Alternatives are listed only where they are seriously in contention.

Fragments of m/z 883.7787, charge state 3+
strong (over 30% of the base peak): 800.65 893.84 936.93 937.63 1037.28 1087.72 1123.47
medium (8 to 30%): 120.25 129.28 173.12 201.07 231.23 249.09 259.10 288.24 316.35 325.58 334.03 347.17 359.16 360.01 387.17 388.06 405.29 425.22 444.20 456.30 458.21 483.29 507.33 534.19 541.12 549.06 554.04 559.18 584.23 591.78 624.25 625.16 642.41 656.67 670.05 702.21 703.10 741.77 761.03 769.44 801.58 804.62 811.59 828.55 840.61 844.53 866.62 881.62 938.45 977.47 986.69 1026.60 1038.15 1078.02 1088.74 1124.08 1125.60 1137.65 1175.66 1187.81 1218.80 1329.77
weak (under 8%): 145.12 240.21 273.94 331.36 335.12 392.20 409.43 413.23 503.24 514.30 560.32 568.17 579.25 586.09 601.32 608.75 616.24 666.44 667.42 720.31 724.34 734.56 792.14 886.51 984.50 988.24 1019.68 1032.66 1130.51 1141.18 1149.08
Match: GPLIVSVFAGLIIASIC[Carbamidomethyl]GC[Carbamidomethyl]MEGGGDR
Certainty: 90%
Other possibilities: none
Modified residues: carbamidomethylation on C17 and carbamidomethylation on C19; Monoisotopic mass: 2648.3125 Da; Precursor mass error: +0.7 ppm; Matched intensity: 10%; Cleavages seen: 5 of 25; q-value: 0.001; Protein: Lipoprotein (KEC54_24575, A0AAX3WD14); Protein's organism: Methylorubrum extorquens; Neutral mass: 2648.314 Da; Residues the ladder does not order: G1-V7, F8-I12, I13-E21, G24-R26
Ions assigned:
347.17,y_3+
231.23,y_5++
741.77,y_14++
666.44,b_7+
1123.47,b_22++
387.17,y_4-NH3+
444.20,y_5-NH3+
240.21,a_3+
120.25,imm. F

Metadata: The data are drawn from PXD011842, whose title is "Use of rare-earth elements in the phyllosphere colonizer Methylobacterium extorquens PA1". Material from Methylorubrum extorquens PA1 was analysed. Conditions of this sample: strain: PA1; material: bacterial cells; setting: in planta (Arabidopsis thaliana phyllosphere). The proteins were cleaved with trypsin. These are HCD spectra acquired on Orbitrap Fusion. Fragments were measured at unit resolution, so match them within 0.5 m/z.